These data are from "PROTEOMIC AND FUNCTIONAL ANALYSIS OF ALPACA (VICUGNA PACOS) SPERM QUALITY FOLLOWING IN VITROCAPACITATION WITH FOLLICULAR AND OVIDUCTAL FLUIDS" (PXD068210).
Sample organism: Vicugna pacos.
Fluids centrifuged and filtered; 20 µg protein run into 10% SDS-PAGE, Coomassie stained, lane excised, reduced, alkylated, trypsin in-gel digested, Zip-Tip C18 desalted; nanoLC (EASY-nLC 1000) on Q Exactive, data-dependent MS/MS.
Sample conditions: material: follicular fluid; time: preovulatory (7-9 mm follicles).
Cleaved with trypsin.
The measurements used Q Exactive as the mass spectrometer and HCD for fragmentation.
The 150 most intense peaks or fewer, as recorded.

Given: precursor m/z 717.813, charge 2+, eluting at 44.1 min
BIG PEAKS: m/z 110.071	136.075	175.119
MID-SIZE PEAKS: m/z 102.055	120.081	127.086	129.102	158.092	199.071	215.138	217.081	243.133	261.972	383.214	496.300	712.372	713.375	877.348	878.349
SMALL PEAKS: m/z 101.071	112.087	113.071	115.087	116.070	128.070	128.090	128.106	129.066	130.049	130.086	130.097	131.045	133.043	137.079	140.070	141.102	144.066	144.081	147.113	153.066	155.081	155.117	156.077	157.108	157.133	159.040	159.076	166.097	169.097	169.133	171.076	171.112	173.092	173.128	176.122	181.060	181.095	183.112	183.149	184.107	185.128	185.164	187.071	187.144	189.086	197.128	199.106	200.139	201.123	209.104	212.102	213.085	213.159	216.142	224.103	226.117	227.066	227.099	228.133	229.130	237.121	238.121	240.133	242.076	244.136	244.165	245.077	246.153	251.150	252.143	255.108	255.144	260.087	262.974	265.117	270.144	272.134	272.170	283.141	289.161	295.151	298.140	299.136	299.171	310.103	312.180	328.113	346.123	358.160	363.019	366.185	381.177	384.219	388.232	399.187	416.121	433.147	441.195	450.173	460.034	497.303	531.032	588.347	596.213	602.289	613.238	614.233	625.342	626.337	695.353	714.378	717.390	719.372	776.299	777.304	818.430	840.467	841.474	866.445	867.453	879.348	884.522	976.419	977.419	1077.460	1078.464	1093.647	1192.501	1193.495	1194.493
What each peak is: y1 (175.119) | y3 (450.173) | y4 (613.238) | y5 (776.299) | y6 (877.348) | y7 (976.419) | y8 (1077.460) | y9 (1192.501) | b2 (243.133) | b3 (358.160) | y1-H2O (157.108) | y1-NH3 (158.092) | y2-H2O (272.134) | y3-NH3 (433.147) | y4-NH3 (596.213) | b4-H2O (441.195) | a2 (215.138) | EDT-H2O internal (328.113) | EDT internal (346.123) | Imm-E (102.055) | Imm-R-NH3 (112.087) | Imm-C(cam) (133.043) | Imm-Y (136.075) | Imm-Y isotope (137.079) | y1 isotope (176.122) | a2 isotope (216.142) | b2 isotope (244.136) | y5 isotope (777.304) | y6 isotope (878.349) | y6 2nd isotope (879.348) | y7 isotope (977.419) | y8 isotope (1078.464) | y9 isotope (1193.495) | y9 2nd isotope (1194.493)
Plausible peptides: {"LEDTVTYYC[Carbamidomethyl]N[Deamidated]R": "very high, 98%"}
Modifications: carbamidomethylation on C9 and deamidation on N10
Molecular formula: C61H91N15O23S
Intensity explained: 34%
Backbone bonds with an ion: 8 of 10
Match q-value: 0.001
Order not fixed by the main ion series: L1-E2, C9-N10